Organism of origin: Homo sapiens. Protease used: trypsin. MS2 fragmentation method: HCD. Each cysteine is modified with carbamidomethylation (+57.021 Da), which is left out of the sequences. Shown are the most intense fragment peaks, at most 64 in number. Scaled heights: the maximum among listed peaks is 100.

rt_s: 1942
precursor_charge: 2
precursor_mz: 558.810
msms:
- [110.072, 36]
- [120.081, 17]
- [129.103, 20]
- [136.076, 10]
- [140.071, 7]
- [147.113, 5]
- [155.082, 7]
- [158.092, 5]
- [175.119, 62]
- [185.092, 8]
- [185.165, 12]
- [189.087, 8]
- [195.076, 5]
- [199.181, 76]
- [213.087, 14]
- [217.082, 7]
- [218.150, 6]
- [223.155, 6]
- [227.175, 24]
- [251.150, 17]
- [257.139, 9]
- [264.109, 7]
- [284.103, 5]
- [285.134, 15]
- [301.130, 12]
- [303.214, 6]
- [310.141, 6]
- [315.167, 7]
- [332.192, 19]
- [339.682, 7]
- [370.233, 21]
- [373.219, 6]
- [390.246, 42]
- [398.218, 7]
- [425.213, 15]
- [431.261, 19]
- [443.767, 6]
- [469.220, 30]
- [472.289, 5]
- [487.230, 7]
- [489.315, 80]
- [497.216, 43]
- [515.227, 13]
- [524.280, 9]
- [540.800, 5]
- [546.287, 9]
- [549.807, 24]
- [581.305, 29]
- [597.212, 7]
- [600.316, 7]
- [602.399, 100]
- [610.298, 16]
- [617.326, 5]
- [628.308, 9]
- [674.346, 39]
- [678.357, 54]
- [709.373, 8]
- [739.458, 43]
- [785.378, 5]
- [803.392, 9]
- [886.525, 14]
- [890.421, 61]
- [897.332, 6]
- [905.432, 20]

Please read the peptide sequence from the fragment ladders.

In neutral form, the 2+ precursor at m/z 558.810 has a mass of 1115.605 Da.

y ladder as read from the C-terminus, with water plus a proton (19.018) as the base:
y1 175.119: +156.101 = R
y2 303.214: +128.095 = K
y3 390.246: +87.032 = S
y4 489.315: +99.069 = V
y5 602.399: +113.084 = L/I
y6 739.458: +137.059 = H
y7 886.525: +147.067 = F
From the final y ion to the full peptide (MH+): 230.09 = maybe E + T; order not shown

b ladder, starting at 1.007 for a proton, read from the N-terminus:
b? 515.227: +514.220 = a gap of unknown composition
b? 628.308: +113.081 = L/I

These steps get as far as [gap 230.09]FHLVSKR, leaving the gaps open. Any L could be I.

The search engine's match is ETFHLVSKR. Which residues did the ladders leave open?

The gap of 230.09 is ET, calculated 230.090.
Calculated mass 1115.609 Da; observed 1115.605 Da.

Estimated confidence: near certain, 99%
Fragment assignments: imm(H) = 110.072 | imm(F) = 120.081 | y1-NH3 = 158.092 | y1 = 175.119 | b2-H2O = 213.087 | internal HL-CO = 223.155 | internal HL = 251.150 | internal FH-CO = 257.139 | internal FH = 285.134 | y2 = 303.214 | y6++ = 370.233 | y3-NH3 = 373.219 | y3 = 390.246 | internal FHL = 398.218 | y7++ = 443.767 | y4-NH3 = 472.289 | a4 = 487.230 | y4 = 489.315 | b4-H2O = 497.216 | b4 = 515.227 | precursor-H2O++ = 549.807 | a5 = 600.316 | y5 = 602.399 | b5-H2O = 610.298 | b5 = 628.308 | b6-H2O = 709.373 | y6 = 739.458 | y7 = 886.525